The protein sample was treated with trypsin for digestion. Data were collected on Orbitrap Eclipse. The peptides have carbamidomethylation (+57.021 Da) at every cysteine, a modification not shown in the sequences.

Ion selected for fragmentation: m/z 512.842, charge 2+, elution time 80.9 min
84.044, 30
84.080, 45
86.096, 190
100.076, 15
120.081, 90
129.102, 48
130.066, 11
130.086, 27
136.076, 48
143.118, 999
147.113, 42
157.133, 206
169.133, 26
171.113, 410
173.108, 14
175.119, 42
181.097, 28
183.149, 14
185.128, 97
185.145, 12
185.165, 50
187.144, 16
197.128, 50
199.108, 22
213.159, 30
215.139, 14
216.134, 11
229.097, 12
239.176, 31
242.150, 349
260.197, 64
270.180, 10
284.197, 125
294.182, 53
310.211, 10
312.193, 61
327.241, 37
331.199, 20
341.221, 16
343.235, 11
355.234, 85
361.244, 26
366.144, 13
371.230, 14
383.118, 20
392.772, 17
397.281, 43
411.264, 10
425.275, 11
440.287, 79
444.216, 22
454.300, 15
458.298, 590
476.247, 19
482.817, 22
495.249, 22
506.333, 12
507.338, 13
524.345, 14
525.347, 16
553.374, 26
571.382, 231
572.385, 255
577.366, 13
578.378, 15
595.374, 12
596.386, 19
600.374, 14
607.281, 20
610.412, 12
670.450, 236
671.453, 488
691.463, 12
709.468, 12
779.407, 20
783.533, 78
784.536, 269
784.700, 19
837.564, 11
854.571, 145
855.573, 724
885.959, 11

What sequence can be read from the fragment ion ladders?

Charge 2+ and m/z 512.842 put the neutral mass of the precursor at 1023.669 Da.

We read the y series from the C-terminus, starting from water plus a proton (19.018):
y1 147.113: +128.095 = K
y2 260.197: +113.084 = L/I
y3 361.244: +101.047 = T
y4 458.298: +97.054 = P
y5 571.382: +113.084 = L/I
y6 670.450: +99.068 = V
y7 783.533: +113.083 = L/I
y8 854.571: +71.038 = A
From the last y ion up to MH+: 170.11 = maybe A + V, or G + L/I; order not shown

b ladder, starting at 1.007 for a proton, read from the N-terminus:
b2 171.113: +170.106 = maybe A + V, or G + L/I; order not shown
b3 242.150: +71.037 = A
b4 355.234: +113.084 = L/I
b5 454.300: +99.066 = V

That gives [170.106]ALVLPTLK; these steps do not settle the rest. L is written for L/I.

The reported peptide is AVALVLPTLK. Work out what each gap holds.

170.106: AV, 170.106 by calculation
Peptide mass: 1023.669 Da (calculated).

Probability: 99%
Peak labels: 147.113 = y1; 260.197 = y2; 361.244 = y3; 458.298 = y4; 571.382 = y5; 670.450 = y6; 783.533 = y7; 854.571 = y8; 171.113 = b2; 242.150 = b3; 355.234 = b4; 454.300 = b5; 129.102 = y1-H2O; 130.086 = y1-NH3; 343.235 = y3-H2O; 440.287 = y4-H2O; 553.374 = y5-H2O; 143.118 = a2; 327.241 = a4; 157.133 = int. AL-CO; 181.097 = int. PT-H2O; 185.128 = int. AL; 185.165 = int. LV-CO; 187.144 = int. TL-CO; 197.128 = int. TL-H2O; 199.108 = int. PT; 213.159 = int. LV; 215.139 = int. TL; 284.197 = int. VAL; 294.182 = int. LPT-H2O; 310.211 = int. VLP; 312.193 = int. LPT; 397.281 = int. ALVL; 425.275 = int. LPTL; 84.080 = imm(K-NH3); 86.096 = imm(L/I)